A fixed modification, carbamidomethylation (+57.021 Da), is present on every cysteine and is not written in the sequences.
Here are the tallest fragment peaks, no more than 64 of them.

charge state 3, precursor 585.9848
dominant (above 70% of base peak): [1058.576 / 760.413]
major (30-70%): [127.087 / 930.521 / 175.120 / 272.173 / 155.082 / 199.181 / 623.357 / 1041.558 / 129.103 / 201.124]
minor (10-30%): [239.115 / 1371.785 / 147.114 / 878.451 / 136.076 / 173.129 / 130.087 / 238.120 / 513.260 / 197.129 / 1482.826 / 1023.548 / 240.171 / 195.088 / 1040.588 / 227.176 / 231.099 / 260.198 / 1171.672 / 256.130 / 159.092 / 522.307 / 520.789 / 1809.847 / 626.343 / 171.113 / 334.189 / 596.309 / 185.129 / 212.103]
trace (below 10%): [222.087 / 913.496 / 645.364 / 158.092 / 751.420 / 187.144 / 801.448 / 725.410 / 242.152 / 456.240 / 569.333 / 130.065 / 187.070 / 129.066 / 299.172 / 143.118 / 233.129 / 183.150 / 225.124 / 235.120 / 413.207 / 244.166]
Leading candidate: GPTESLIQGLHTSLFR
Reliability: secure, 99%
PTMs: none
Mass error: +0.6 ppm
Matched intensity: 62%
Backbone bonds with an ion: 10 of 15
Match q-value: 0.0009
Observed mass: 1754.933 Da
Labelled peaks: 175.12 [y(1)+], 522.31 [y(4)+], 623.36 [y(5)+], 760.41 [y(6)+], 930.52 [y(8)+], 1058.58 [y(9)+], 1171.67 [y(10)+], 1371.79 [y(12)+], 801.45 [y(14)++], 155.08 [b(2)+], 256.13 [b(3)+], 158.09 [y(1)-NH3+], 913.50 [y(8)-NH3+], 1041.56 [y(9)-NH3+], 520.79 [y(9)-H2O++], 1482.83 [y(13)-H2O+], 238.12 [b(3)-H2O+], 127.09 [a(2)+], 143.12 [internal-GL-CO], 171.11 [internal-GL], 173.13 [internal-SL-CO], 199.18 [internal-LI-CO], 201.12 [internal-SL], 227.18 [internal-LI], 231.10 [internal-TE], 239.12 [internal-HT], 242.15 [internal-IQ], 299.17 [internal-IQG]

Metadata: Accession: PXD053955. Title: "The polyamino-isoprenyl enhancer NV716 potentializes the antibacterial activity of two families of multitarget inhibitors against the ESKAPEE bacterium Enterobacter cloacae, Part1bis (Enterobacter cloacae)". Derived from Enterobacter cloacae. Conditions of this sample: strain: ATCC 23355; material: cell lysate; extract: streptavidin enrichment of click-labelled proteins. The proteins underwent trypsin digestion. Recorded on Q Exactive Plus. Peaks come from MaxQuant's processed lists, in which most multiply charged fragments are given as 1+.